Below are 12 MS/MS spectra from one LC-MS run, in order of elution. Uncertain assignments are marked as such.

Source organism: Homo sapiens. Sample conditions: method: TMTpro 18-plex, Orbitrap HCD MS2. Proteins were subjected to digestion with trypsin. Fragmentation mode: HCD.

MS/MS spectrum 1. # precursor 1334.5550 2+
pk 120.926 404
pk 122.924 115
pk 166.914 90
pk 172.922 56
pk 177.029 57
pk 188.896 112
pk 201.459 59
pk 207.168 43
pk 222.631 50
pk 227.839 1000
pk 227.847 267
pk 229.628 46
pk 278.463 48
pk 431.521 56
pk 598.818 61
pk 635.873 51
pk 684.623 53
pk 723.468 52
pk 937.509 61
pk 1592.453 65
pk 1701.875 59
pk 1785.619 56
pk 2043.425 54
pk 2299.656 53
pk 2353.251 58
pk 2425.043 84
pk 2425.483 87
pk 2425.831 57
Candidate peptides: unknown

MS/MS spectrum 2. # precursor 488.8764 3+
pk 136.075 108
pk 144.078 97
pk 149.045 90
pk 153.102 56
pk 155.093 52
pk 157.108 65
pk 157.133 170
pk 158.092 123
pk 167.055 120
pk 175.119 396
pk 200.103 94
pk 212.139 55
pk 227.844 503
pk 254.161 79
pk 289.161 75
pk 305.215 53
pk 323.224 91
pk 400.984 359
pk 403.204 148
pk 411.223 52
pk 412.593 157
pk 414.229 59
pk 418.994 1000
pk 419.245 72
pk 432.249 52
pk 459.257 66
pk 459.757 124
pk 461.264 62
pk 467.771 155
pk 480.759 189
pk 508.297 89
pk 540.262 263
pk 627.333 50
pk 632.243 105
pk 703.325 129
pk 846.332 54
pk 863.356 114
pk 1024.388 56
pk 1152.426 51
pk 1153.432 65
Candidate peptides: not identified

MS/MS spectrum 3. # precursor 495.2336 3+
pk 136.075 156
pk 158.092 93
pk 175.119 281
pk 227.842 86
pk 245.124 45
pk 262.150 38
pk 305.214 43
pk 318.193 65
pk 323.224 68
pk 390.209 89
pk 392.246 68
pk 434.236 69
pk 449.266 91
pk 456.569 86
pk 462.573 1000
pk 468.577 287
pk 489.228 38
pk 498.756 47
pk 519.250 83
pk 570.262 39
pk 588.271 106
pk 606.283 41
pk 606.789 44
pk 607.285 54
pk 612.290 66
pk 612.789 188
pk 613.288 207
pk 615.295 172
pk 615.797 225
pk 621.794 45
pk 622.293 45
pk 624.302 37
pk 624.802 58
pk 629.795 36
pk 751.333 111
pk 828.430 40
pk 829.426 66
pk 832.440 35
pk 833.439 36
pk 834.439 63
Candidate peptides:
1. (tmtpro)-SSRYS(ph)EQSR (medium, 80%)
2. (tmtpro)-SS(ph)RYSEQSR (very low, 10%)
Positional isomers that this scan does not fully resolve.
Fragment matches, taking the likeliest candidate: y1+ at 175.119, y2+ at 262.150, y3+ at 390.209, y4+ at 519.250, b1+ at 392.246, b3++ at 318.193, y1-NH3+ at 158.092, y2-NH3+ at 245.124, y5-H3PO4+ at 588.271, y6-H3PO4+ at 751.333, b5-H3PO4++ at 434.236, b6-H3PO4++ at 498.756, prec-H3PO4+++ at 462.573, prec-H2O+++ at 489.228, immonium Y at 136.075, tag ion at 305.214

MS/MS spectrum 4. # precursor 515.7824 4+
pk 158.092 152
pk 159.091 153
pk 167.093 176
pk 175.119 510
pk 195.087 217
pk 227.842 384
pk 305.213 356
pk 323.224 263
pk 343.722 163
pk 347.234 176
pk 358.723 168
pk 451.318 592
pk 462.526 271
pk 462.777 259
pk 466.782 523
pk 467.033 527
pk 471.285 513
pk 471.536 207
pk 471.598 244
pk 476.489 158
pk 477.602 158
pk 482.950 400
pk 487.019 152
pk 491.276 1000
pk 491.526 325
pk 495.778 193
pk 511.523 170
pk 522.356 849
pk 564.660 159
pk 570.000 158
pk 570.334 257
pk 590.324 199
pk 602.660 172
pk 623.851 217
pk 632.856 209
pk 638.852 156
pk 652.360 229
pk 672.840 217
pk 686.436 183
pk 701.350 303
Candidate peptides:
1. (tmtpro)-RRS(ph)PPPGPDGHAK(tmtpro) (high, 99%)
Fragment matches: y1+ at 451.318, y2+ at 522.356, y4++ at 358.723, y9++ at 590.324, y10++ at 638.852, b9++ at 672.840, b10++ at 701.350, b3-H3PO4+ at 686.436, b3-H3PO4++ at 343.722, b9-H3PO4++ at 623.851, b10-H3PO4++ at 652.360, prec-NH3++++ at 511.523, tag ion at 305.213

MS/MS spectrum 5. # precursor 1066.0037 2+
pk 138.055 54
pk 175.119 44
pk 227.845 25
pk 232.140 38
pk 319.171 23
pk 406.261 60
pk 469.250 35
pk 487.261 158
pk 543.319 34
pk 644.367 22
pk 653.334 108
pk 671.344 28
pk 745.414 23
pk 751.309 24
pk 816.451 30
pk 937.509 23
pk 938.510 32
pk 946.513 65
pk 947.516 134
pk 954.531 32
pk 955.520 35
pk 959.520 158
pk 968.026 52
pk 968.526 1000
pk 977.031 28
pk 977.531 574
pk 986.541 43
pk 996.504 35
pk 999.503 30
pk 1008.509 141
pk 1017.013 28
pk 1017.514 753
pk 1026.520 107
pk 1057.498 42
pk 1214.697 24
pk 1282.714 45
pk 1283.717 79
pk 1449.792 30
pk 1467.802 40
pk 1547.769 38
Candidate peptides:
1. (tmtpro)-THTTALAGRS(ph)PS(ph)PASGR (high, 99%)
Fragment matches: y1+ at 175.119, y2+ at 232.140, y3+ at 319.171, y5+ at 487.261, y7+ at 751.309, b1+ at 406.261, b2+ at 543.319, b3+ at 644.367, b4+ at 745.414, b5+ at 816.451, y5-H2O+ at 469.250, y7-H3PO4+ at 653.334, b10-H3PO4+ at 1282.714, prec-H3PO4++ at 1017.013, prec-NH3++ at 1057.498

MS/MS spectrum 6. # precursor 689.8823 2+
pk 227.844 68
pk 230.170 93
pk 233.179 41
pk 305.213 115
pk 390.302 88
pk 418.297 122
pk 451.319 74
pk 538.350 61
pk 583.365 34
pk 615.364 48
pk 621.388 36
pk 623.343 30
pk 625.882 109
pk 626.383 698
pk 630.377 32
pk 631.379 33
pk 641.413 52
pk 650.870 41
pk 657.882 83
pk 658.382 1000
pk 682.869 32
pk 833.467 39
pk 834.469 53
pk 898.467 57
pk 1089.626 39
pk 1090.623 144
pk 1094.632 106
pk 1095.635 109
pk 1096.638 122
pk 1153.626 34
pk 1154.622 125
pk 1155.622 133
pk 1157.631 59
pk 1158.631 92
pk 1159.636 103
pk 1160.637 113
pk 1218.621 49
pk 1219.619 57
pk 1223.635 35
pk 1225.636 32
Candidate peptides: unknown

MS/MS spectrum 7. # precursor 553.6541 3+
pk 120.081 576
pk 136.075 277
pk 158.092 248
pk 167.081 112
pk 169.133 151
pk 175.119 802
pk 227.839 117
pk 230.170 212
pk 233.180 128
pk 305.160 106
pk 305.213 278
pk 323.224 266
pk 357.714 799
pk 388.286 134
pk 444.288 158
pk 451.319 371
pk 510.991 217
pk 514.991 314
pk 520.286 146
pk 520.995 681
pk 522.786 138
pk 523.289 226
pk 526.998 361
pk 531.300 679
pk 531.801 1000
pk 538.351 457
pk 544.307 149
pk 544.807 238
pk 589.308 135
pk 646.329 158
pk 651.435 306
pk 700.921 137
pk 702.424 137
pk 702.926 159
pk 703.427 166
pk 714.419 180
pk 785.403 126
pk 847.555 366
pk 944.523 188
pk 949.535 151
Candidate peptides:
1. (tmtpro)-RPSS(ph)PVISK(tmtpro) (fairly high, 90%)
2. (tmtpro)-RPS(ph)SPVISK(tmtpro) (very low, 10%)
Positional isomers that this scan does not fully resolve.
Fragment matches, taking the likeliest candidate: y1+ at 451.319, y2+ at 538.351, y3+ at 651.435, y5+ at 847.555, b4-H3PO4+ at 714.419, b4-H3PO4++ at 357.714, prec-H3PO4+++ at 520.995, tag ion at 305.213

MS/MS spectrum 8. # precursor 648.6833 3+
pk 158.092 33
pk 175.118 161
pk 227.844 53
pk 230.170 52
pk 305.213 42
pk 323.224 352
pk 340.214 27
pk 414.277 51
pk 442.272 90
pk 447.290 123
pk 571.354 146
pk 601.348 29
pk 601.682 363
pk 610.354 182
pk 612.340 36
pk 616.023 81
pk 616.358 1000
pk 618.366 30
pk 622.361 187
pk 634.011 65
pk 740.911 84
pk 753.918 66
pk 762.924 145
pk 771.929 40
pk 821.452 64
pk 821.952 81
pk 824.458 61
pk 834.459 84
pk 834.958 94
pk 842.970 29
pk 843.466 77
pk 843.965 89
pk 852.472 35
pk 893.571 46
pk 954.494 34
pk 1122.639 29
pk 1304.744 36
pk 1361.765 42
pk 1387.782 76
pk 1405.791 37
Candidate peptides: no confident match

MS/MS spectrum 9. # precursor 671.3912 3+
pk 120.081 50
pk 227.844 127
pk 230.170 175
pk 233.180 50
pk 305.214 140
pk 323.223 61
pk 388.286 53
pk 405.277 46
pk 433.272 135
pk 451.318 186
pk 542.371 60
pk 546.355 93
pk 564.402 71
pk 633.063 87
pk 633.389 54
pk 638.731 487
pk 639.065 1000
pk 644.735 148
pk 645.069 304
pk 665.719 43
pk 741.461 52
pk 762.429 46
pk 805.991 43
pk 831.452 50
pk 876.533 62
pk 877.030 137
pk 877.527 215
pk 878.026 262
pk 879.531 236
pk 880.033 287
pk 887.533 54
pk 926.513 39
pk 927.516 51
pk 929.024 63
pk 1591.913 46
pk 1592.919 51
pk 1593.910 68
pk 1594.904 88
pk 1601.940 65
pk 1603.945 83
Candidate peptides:
1. (tmtpro)-QLSES(ph)SK(tmtpro)LK(tmtpro) (fairly high, 95%)
Fragment matches: y1+ at 451.318, y2+ at 564.402, y4++ at 542.371, b1+ at 433.272, b2+ at 546.355, b3+ at 633.389, b4+ at 762.429, y8-H3PO4++ at 741.461, b5-H3PO4+ at 831.452, a1+ at 405.277, prec-H3PO4+++ at 638.731, prec-NH3+++ at 665.719, tag ion at 305.214, prec-H3PO4+++ iso1 at 639.065

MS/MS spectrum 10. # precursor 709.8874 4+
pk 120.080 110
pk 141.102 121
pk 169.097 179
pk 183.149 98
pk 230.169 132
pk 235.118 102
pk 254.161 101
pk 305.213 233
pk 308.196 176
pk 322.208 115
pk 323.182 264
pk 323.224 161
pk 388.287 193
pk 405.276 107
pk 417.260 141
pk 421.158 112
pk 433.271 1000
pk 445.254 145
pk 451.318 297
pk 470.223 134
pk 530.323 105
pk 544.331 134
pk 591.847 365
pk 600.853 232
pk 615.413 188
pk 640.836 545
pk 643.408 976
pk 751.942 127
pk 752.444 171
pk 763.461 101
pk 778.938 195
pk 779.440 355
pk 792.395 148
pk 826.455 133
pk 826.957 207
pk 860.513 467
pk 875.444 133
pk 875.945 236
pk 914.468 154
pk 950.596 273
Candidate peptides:
1. (tmtpro)-QPLPPLHPAVSDPRS(ph)PPSQK(tmtpro) (fairly high, 90%)
Fragment matches: y1+ at 451.318, y4+ at 763.461, y5+ at 860.513, y8++ at 640.836, y13++ at 875.444, b1+ at 433.271, b2+ at 530.323, b3+ at 643.408, b6+ at 950.596, b7++ at 544.331, b12++ at 778.938, y8-H3PO4++ at 591.847, y13-H3PO4++ at 826.455, a1+ at 405.276, a3+ at 615.413, int PA-CO at 141.102, int PA at 169.097, int HP at 235.118, int PR at 254.161, int PLP at 308.196, int PRS(ph) at 421.158, int PPLH at 445.254, int PAVSD at 470.223, tag ion at 305.213, b12++ iso1 at 779.440, y13-H3PO4++ iso1 at 826.957, y13++ iso1 at 875.945

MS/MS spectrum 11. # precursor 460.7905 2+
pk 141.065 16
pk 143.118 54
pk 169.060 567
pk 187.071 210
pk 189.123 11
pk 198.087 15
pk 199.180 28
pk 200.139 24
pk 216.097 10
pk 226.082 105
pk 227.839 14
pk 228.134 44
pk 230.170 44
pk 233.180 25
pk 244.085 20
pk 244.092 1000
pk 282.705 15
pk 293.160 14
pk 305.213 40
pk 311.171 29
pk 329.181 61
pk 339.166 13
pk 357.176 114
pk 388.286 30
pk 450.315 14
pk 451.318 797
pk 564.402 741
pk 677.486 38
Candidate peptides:
1. (tmtpro)-GVLTGAV (very low, 35%)
Fragment matches: y2+ at 189.123, y3-H2O+ at 228.134, y4-H2O+ at 329.181, tag ion at 305.213

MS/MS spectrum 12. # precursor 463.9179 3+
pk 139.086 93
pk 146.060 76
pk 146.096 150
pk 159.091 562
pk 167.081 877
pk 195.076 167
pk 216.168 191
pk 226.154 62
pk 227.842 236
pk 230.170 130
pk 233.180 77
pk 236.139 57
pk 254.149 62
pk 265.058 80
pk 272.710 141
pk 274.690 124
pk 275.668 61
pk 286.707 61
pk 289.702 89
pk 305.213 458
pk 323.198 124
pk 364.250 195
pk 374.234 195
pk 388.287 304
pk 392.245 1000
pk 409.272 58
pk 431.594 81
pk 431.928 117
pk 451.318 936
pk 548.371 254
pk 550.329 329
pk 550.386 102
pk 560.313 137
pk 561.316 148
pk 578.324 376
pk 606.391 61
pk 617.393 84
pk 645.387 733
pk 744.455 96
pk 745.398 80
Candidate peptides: no reliable match